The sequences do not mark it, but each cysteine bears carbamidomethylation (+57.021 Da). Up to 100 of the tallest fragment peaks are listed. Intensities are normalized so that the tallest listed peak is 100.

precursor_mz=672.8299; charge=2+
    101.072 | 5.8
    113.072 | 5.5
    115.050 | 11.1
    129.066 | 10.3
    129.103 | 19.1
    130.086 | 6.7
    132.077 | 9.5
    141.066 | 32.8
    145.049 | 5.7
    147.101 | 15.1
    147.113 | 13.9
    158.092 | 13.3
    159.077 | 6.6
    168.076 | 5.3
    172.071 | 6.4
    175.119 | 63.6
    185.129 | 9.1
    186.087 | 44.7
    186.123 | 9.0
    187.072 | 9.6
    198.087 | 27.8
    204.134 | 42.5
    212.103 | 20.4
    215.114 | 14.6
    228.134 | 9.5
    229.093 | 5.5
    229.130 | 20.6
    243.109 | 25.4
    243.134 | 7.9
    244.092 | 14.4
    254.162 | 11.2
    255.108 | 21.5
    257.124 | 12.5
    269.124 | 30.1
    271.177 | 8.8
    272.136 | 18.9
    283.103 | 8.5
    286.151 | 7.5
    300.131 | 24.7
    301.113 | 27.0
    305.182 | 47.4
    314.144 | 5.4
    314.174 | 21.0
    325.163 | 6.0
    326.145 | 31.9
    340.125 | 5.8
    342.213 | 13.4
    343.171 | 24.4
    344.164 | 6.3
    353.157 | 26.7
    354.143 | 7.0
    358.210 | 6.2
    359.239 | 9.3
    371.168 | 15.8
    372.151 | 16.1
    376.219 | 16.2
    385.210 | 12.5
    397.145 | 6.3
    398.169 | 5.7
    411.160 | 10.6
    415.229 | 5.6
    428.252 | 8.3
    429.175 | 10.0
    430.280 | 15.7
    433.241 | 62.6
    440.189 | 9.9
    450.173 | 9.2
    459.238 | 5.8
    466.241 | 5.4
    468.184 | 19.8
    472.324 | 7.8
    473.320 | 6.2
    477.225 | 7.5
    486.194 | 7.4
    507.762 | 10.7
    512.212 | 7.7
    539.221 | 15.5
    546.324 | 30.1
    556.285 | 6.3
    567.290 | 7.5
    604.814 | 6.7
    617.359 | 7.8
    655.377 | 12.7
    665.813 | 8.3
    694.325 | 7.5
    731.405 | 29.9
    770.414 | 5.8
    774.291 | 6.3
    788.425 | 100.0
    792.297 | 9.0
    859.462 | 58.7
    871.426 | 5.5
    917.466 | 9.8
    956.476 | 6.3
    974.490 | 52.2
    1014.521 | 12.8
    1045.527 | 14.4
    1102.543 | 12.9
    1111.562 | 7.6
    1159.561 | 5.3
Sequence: GGAGGADAGGGALGATGK 99%
Modified residues: none
Chemical formula: C53H89N19O22
Monoisotopic mass: 1343.6430 Da
Mass error: +1.7 ppm
Bond coverage: 15 of 17
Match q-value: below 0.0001
Protein: Uncharacterized protein (CHLRE_12g522150v5, A0A2K3D452)
What each peak is: y1 at 147.113, y2 at 204.134, y3 at 305.182, y4 at 376.219, y5 at 433.241, y6 at 546.324, y7 at 617.359, y9 at 731.405, y10 at 788.425, y11 at 859.462, y12 at 974.490, y13 at 1045.527, y14 at 1102.543, y15 at 1159.561, b2 at 115.050, b3 at 186.087, b4 at 243.109, b5 at 300.131, b6 at 371.168, b7 at 486.194, y1-H2O at 129.103, y1-NH3 at 130.086, y2-H2O at 186.123, y4-H2O at 358.210, y5-H2O at 415.229, y10-H2O at 770.414, y12-H2O at 956.476, b3-H2O at 168.076, b6-H2O at 353.157, b7-H2O at 468.184, b8-H2O at 539.221, a3 at 158.092, a4 at 215.114, a5 at 272.136, a6 at 343.171, int(GA-CO) at 101.072, int(GA) at 129.066, int(TG-H2O) at 141.066, int(TG) at 159.077, int(GGG) at 172.071, int(AL) at 185.129, int(AD) at 187.072, int(GAD) at 244.092, int(AGGA) at 257.124, int(GGAD) at 301.113
Another precursor seems to contribute: GPGGGGGGGGGMSGPMR (2+), giving y1 at 175.119, b3 at 212.103, b4 at 269.124, b5 at 326.145, b7 at 440.189

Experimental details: The sample was taken from Chlamydomonas reinhardtii. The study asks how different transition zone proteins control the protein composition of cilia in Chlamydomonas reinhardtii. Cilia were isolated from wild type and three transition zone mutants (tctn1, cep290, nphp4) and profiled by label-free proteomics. The sample: strain: 21gr (CC-1690, mt+); genotype: wild type; material: cilia. The digest was prepared with trypsin. The instrument was Q Exactive HF, and the fragmentation method was HCD.